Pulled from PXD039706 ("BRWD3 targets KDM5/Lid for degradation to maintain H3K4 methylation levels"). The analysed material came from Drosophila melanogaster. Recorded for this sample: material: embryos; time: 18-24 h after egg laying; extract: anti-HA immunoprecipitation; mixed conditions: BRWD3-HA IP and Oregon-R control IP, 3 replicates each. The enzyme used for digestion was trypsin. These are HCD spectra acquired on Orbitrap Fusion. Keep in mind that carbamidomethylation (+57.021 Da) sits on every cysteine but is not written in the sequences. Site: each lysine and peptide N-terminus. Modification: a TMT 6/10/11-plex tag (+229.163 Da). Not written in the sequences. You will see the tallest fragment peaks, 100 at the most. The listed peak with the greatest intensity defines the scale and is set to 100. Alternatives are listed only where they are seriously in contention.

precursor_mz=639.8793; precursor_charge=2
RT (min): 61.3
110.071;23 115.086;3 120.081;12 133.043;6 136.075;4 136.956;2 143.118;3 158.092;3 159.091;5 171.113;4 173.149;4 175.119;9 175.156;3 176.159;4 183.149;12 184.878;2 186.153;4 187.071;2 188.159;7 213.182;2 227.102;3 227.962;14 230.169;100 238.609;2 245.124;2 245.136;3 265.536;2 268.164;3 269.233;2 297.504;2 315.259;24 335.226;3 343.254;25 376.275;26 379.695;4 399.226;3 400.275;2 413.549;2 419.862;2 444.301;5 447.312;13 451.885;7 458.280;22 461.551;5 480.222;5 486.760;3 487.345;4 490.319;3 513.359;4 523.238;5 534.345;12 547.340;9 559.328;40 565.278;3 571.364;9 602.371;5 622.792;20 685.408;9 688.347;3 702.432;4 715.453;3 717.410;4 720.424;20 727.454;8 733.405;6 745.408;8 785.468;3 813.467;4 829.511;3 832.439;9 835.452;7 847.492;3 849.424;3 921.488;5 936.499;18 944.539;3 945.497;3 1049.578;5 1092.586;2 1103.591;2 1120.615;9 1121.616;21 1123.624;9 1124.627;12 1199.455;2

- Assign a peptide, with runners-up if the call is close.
  1. ITDWSAK (confidence 99%)

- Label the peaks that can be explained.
  159.091 is imm(W), 230.169 is cleaved tag, 315.259 is a1, 343.254 is b1, 376.275 is y1, 444.301 is b2, 447.312 is y2, 534.345 is y3, 559.328 is b3, 717.410 is a4, 720.424 is y4, 745.408 is b4, 832.439 is b5, 835.452 is y5, 936.499 is y6

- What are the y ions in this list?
  y1, y2, y3, y4, y5 and y6.